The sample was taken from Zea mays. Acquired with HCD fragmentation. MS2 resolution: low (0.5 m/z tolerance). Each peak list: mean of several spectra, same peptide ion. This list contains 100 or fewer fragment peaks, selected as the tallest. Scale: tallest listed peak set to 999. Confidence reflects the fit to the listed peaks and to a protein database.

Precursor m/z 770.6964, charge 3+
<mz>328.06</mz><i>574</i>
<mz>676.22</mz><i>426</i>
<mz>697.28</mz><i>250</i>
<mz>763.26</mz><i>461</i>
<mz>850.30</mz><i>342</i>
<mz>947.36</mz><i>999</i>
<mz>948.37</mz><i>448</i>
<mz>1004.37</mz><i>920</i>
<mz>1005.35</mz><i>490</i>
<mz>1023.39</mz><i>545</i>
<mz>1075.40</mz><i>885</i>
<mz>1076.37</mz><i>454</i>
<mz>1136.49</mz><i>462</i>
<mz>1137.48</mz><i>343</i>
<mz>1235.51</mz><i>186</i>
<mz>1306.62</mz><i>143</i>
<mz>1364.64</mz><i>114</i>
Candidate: AHAPGVYPDDLVAGPSSSGGAGGDR
Probability: 90%
PTMs: none; Matched intensity: 88%; Order taken from the database: A1-D10, S18-R25
Fragment matches: y(8) at 676.22, y(9) at 763.26, y(10) at 850.30, y(11) at 947.36, y(11) M+1 at 948.37, y(12) at 1004.37, y(12) M+1 at 1005.35, b(10) at 1023.39, y(13) at 1075.40, y(13) M+1 at 1076.37, b(11) at 1136.49, b(11) M+1 at 1137.48, b(12) at 1235.51, b(13) at 1306.62